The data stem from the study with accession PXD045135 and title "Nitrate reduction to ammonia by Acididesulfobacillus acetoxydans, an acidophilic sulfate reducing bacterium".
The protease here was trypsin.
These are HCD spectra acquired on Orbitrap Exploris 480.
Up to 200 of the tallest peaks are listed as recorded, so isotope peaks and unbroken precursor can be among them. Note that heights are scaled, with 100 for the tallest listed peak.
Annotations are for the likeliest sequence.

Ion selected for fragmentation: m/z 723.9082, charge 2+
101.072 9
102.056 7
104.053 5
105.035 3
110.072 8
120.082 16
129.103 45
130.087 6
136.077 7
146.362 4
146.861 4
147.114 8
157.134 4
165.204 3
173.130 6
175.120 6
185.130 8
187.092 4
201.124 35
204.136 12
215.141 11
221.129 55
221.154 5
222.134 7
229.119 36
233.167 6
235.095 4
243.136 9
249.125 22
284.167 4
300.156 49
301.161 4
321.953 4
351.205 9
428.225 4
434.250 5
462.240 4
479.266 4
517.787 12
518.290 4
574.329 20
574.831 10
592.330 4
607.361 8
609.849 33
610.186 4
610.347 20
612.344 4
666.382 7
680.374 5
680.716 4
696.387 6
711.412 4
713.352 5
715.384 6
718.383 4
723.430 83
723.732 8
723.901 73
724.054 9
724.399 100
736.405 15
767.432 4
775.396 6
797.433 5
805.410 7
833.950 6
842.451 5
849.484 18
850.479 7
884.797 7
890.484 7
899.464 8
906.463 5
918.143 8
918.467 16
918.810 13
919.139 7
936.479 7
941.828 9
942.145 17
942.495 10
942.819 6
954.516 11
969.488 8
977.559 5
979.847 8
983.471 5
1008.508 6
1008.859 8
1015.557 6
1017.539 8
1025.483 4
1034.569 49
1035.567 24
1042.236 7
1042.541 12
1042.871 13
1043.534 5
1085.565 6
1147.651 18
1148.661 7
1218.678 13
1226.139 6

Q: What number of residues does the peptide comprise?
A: 13 amino acid residues.

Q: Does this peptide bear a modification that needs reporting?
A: No modification to report.

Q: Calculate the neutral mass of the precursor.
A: Neutral mass: 1445.802 Da; formula: (m/z − 1.00728) × 2.

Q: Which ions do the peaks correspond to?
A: 724.399 -> parent++ 13C, 723.901 -> parent++, 300.156 -> b3, 1034.569 -> y9, 129.103 -> y1-H2O, 229.119 -> b2, 201.124 -> a2, 609.849 -> y11++, 1035.567 -> y9 13C, 574.329 -> y10++, 610.347 -> y11++ 13C, 1147.651 -> y10, 849.484 -> y7, 120.082 -> imm F, 736.405 -> y6, 1218.678 -> y11, 204.136 -> y2, 517.787 -> y9++, 215.141 -> int. IE-CO, 574.831 -> y10++ 13C, 243.136 -> int. IE, 351.205 -> y3, 101.072 -> imm Q, 147.114 -> y1, 607.361 -> y5, 1017.539 -> y9-NH3, 185.130 -> int. IA, 102.056 -> imm E, 1148.661 -> y10 13C, 666.382 -> y12++, 715.384 -> parent-NH3++, 130.087 -> y1-NH3, 977.559 -> y8, 157.134 -> int. IA-CO, 711.412 -> b7, 718.383 -> y6-H2O, 479.266 -> y4, 462.240 -> y4-NH3, 301.161 -> b3 13C, 518.290 -> y9++ 13C

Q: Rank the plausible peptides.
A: DIALGQIEKQFGK
Probability: 0.99

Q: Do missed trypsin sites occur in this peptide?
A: 1, after K9.

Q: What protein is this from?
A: Protein RecA (recA, A0A8S0WQA3), residues 11 to 23.

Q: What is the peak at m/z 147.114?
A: The identity of the m/z 147.114 peak is y1: the last residue (K), charge 1+.